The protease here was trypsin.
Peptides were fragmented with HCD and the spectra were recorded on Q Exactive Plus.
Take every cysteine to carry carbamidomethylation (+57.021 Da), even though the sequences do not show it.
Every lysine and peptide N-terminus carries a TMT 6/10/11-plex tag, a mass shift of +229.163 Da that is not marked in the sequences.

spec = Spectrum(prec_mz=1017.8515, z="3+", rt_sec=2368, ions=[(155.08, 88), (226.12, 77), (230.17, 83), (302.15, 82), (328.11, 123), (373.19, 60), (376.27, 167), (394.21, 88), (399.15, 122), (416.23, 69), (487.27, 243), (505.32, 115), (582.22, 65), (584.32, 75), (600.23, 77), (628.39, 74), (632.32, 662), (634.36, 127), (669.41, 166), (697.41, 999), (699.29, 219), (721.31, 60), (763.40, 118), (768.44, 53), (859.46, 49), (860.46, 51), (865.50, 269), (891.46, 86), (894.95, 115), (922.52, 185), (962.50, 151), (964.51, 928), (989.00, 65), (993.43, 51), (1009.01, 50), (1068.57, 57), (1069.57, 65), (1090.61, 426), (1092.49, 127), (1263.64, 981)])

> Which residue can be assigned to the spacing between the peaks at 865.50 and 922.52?
It works out to 57.02, which fits glycine (G) (residue mass 57.02).

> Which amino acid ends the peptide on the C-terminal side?
Residue: lysine (K).

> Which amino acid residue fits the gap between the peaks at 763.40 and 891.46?
A gap of 128.06 fits glutamine (Q), residue mass 128.06.

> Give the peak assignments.
376.27 y1 +K; 505.32 y2 +E; 634.36 y3 +E; 763.40 y4 +E; 891.46 y5 +Q; 962.50 y6 +A; 1263.64 y9 +PGF; 632.32 y9(2+); 487.27 b3 +AGE; 584.32 b4 +P; 697.41 b5 +I; 865.50 b7 +PA; 922.52 b8 +G; 1090.61 b10 +PA; 669.41 a5; 155.08 int. GP; 226.12 int. PAG; 302.15 int. PGF; 328.11 int. PDD; 373.19 int. PGFA; 394.21 int. PAGPA; 399.15 int. APDD; 600.23 int. PDDASN; 230.17 cleaved tag

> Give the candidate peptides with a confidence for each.
AGEPIPAGPAPDDASNVPGFAQEEEK
Reliability: 99%